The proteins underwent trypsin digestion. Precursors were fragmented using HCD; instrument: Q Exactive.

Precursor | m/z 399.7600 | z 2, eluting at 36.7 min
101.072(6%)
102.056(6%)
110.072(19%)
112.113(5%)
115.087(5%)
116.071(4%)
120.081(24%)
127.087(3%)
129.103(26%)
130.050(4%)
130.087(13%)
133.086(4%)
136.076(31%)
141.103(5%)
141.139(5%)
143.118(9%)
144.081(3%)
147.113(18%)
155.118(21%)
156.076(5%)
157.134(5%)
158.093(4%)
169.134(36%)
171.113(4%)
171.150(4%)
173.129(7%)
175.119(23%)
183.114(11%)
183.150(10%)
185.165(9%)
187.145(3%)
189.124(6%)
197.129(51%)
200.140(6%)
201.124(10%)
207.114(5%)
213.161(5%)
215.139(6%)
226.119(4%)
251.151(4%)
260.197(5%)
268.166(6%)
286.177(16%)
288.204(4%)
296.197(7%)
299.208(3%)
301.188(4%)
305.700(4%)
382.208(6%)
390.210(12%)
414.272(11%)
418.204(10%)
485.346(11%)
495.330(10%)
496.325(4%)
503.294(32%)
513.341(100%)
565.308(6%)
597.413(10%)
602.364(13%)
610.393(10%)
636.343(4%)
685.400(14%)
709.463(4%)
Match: TIAKPVAV [0.70]
Observed mass: 797.505 Da
Marked peaks:
  513.341 y5
  197.129 b2-H2O
  286.177 b3
  414.272 b4
  610.393 b6
  189.124 y2
  215.139 b2
  268.166 b3-H2O
  171.113 y2-H2O
  305.700 b6 2+
  187.145 a2